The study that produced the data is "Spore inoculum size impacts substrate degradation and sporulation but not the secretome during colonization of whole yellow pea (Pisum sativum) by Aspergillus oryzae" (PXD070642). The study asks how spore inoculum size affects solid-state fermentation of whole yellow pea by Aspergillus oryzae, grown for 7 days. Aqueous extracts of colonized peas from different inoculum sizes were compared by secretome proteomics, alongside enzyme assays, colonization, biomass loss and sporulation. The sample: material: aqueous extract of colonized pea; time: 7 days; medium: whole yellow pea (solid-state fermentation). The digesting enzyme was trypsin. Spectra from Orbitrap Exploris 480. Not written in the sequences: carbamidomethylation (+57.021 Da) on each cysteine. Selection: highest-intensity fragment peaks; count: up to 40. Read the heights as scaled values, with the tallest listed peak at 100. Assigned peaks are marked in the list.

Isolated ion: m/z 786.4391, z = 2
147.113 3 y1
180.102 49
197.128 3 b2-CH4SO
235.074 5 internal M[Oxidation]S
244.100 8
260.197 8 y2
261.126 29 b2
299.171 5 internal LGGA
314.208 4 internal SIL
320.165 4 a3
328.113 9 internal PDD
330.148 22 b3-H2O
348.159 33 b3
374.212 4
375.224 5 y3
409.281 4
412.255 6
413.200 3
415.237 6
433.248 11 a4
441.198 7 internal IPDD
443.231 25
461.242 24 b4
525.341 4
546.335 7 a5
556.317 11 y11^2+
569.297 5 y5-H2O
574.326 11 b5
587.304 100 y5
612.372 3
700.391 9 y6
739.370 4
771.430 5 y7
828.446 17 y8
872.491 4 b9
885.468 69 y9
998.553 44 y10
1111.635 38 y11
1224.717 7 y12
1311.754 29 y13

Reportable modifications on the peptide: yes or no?
Yes, this peptide carries oxidation on M2.

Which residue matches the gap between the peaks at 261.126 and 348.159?
The gap equals 87.033 and corresponds to serine (S), which has a residue mass of 87.032.

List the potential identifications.
IM[Oxidation]SILLGGAIPDDLK - 99%

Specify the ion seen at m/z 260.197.
m/z 260.197 represents y2, namely the last 2 residues (LK), charge 1+.

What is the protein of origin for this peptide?
Acid phosphatase (AO090009000416, Q2UU86, Aspergillus oryzae), residues 259 to 273.

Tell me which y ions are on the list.
y1, y2, y3, y5, y6, y7, y8, y9, y10, y11, y12 and y13.

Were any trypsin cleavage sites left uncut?
None.